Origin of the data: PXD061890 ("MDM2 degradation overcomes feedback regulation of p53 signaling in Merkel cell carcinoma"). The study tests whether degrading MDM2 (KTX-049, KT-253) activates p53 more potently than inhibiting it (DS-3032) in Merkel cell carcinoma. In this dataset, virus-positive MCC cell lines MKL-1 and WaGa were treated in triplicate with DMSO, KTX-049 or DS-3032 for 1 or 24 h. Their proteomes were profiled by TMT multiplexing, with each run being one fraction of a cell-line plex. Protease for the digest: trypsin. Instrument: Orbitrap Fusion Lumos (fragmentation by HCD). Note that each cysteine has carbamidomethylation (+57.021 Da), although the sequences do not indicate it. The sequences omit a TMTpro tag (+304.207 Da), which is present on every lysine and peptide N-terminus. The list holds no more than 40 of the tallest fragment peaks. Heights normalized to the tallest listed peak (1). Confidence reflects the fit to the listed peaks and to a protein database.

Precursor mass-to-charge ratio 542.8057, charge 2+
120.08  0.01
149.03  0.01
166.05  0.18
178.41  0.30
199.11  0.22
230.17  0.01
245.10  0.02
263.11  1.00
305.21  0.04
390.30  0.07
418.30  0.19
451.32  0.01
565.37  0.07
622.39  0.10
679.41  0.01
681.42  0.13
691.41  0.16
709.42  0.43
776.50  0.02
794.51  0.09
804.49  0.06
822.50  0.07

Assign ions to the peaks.
y1 166.05 | y2 263.11 | b1 418.30 | b2 565.37 | b3 622.39 | b4 709.42 | b5 822.50 | y2-CH4SO 199.11 | y2-H2O 245.10 | b4-H2O 691.41 | b5-H2O 804.49 | a1 390.30 | a4 681.42 | a5 794.51 | Imm-F 120.08 | tag ion 305.21

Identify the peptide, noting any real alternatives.
IFGSIPM[Oxidation]
Confidence in the match: confident, 99%

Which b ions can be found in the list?
b1, b2, b3, b4 and b5.

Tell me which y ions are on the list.
y1 and y2.

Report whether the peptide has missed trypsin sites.
None were missed.